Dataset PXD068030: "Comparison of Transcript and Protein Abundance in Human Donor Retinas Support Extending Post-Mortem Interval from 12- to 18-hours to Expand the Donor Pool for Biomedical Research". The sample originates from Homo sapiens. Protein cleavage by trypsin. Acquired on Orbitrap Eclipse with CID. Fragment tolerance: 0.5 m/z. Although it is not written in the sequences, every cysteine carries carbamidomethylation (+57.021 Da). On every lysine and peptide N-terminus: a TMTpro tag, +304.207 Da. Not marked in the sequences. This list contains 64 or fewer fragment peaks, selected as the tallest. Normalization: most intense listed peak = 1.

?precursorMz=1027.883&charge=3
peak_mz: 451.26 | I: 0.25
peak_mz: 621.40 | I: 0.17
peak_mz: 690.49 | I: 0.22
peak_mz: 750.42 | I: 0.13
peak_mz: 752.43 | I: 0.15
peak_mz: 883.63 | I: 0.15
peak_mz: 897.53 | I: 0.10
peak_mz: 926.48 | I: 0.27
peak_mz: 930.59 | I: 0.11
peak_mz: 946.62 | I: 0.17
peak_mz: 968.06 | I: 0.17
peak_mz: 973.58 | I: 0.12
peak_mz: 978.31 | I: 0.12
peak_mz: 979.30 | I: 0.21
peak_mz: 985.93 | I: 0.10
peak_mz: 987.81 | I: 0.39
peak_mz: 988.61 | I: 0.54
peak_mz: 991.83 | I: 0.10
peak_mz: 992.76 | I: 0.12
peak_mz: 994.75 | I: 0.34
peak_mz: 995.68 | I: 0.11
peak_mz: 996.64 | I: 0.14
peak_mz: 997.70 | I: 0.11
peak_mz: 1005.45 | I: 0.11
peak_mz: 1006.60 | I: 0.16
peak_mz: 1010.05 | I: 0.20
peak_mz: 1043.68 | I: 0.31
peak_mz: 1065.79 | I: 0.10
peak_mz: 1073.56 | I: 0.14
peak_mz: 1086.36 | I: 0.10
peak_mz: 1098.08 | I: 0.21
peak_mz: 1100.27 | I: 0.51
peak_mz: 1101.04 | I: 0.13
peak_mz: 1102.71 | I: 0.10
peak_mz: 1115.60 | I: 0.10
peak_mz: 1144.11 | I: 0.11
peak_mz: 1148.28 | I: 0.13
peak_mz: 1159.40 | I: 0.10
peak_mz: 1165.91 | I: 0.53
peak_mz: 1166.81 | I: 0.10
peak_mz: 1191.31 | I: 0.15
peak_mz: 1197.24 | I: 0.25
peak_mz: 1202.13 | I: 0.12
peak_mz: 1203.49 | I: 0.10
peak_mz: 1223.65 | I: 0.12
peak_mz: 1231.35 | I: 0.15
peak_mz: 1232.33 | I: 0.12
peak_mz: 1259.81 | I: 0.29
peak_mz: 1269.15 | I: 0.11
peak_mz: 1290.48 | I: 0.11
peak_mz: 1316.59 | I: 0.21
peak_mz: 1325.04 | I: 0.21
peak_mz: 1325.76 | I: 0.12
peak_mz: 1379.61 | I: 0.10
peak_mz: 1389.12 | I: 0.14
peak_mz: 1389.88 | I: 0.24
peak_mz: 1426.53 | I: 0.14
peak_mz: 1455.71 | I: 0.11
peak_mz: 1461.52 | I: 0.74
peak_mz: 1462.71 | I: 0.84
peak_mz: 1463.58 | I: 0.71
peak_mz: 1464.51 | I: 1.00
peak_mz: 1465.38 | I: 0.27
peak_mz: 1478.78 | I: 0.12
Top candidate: EIEMASEERPPAQALEIMMGLK
Confidence: firm
Mods: only the fixed ones | Chemical formula: C121[13C]14H227N29[15N]4O41S3 | Share of listed intensity explained: 28% | Bonds covered: 12 of 21 | Protein: Microtubule-associated protein 4 (MAP4, P27816) | Position in protein: 225-246 | Precursor neutral mass: 3080.627 Da | Residues whose order the peaks leave open: I2-E3, M4-A5, S6-E7, P10-L15, G20-L21
Annotation:
451.26 → y1
621.40 → y3
690.49 → b9++
752.43 → y4
883.63 → y5 or y21+++
979.30 → b15++
994.75 → y15++
996.64 → y6
997.70 → y6 M+1
1043.68 → b16++
1100.27 → b17++
1102.71 → y17++
1165.91 → b18++
1203.49 → y19++
1223.65 → b8
1231.35 → b19++
1325.04 → y21++
1379.61 → b9